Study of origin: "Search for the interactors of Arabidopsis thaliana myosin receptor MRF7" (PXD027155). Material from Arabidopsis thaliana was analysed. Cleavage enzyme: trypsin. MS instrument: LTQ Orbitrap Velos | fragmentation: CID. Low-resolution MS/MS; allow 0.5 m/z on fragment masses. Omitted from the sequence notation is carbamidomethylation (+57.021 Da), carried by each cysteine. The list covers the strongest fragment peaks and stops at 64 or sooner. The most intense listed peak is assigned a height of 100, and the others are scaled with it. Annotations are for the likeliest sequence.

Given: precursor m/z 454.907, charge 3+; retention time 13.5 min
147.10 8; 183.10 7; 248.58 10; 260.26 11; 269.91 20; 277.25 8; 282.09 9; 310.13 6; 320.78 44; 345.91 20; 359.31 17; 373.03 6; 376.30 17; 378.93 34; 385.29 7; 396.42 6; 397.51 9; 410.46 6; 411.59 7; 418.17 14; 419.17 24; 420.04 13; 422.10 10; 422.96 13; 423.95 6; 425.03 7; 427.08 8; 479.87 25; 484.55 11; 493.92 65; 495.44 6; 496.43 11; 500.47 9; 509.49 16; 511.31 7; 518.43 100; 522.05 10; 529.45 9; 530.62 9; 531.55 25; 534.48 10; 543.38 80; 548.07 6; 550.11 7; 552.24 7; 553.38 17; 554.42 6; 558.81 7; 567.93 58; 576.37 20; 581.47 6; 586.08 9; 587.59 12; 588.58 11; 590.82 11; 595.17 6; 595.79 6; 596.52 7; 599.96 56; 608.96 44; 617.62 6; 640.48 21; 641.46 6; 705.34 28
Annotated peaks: 147.10 [y1 +K] | 260.26 [y2 +L] | 359.31 [y3 +V] | 496.43 [y4 +H] | 553.38 [y5 +G] | 277.25 [y5^2] | 640.48 [y6 +S] | 320.78 [y6^2] | 385.29 [y7^2 +E] | 518.43 [y9^2 +HE] | 567.93 [y10^2 +V] | 378.93 [y10^3] | 617.62 [y11^2 +V] | 552.24 [b10^2] | 608.96 [b11^2 +L] | 576.37 [b5-H2O] | 493.92 [b9-H2O^2] | 543.38 [b10-H2O^2] | 599.96 [b11-H2O^2] | 554.42 [y5 iso1] | 641.46 [y6 iso1]
Potential peptides: {"EVVHEESGHVLK": 0.99}
Mods: none | Cleavages seen: 10 of 11